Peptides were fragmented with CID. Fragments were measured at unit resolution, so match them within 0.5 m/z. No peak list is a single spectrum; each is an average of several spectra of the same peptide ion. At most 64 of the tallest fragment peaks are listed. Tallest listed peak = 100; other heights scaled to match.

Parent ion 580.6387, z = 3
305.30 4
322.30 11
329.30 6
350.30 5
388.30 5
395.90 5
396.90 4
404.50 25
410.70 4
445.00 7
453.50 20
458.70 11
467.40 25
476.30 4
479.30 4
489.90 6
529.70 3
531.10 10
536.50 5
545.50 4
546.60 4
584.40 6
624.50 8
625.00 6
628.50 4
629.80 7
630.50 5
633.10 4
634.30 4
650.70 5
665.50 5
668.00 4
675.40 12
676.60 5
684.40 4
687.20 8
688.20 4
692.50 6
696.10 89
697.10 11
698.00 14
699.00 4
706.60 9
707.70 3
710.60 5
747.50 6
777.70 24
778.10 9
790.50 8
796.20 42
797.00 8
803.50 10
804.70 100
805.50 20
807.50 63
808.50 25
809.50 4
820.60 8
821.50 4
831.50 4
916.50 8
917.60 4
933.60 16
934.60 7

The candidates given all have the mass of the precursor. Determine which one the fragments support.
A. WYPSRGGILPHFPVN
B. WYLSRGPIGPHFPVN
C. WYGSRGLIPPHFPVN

C

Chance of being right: 0.99
Explained peaks: a2 at 322.30, y3 at 329.30, b2 at 350.30, y7 2+ at 404.50, b8 2+ at 467.40, y13-H2O 2+ at 687.20, y13 2+ at 696.10, b12 2+ at 706.60, y14 2+ at 777.70, y7-NH3 at 790.50, b14 2+ at 804.70, y7 at 807.50, y7 iso1 at 808.50, b7 at 820.60, b7 iso1 at 821.50, b8 at 933.60, b8 iso1 at 934.60